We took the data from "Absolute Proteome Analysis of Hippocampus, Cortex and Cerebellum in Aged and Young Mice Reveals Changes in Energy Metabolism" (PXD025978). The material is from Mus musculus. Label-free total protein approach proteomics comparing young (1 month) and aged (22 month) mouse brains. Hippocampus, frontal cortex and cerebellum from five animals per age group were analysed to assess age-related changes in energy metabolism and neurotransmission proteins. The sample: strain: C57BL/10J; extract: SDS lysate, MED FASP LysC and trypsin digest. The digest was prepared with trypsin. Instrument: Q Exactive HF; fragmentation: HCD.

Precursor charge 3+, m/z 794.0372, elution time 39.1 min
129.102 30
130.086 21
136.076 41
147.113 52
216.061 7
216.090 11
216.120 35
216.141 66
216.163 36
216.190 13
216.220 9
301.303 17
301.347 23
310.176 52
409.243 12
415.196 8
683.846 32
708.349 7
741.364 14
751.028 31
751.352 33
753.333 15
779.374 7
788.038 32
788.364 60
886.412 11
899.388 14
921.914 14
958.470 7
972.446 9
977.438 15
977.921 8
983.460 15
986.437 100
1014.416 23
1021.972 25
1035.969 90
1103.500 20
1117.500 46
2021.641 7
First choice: EERPSQGDDSENSRLAAEVYK
Conf.: strong, 90%
PTMs: none
Elemental formula: C97H154N30O40
Explained intensity: 66%
Cleavages seen: 8 of 20
Source protein: Afadin (Afdn, Q9QZQ1)
Protein's organism: Mus musculus
Annotated peaks:
* 129.102 = y1-H2O
* 130.086 = y1-NH3
* 136.076 = imm. Y
* 147.113 = y1
* 310.176 = y2
* 409.243 = y3
* 415.196 = b3
* 683.846 = y12²⁺
* 741.364 = y13²⁺
* 751.028 = y20³⁺
* 788.038 = precursor-H2O³⁺
* 788.364 = precursor-NH3³⁺
* 899.388 = b8
* 921.914 = b17²⁺
* 977.438 = b18-H2O²⁺
* 977.921 = b18-NH3²⁺
* 983.460 = y18²⁺
* 986.437 = b18²⁺
* 1014.416 = b9
* 1035.969 = b19²⁺
* 1117.500 = b20²⁺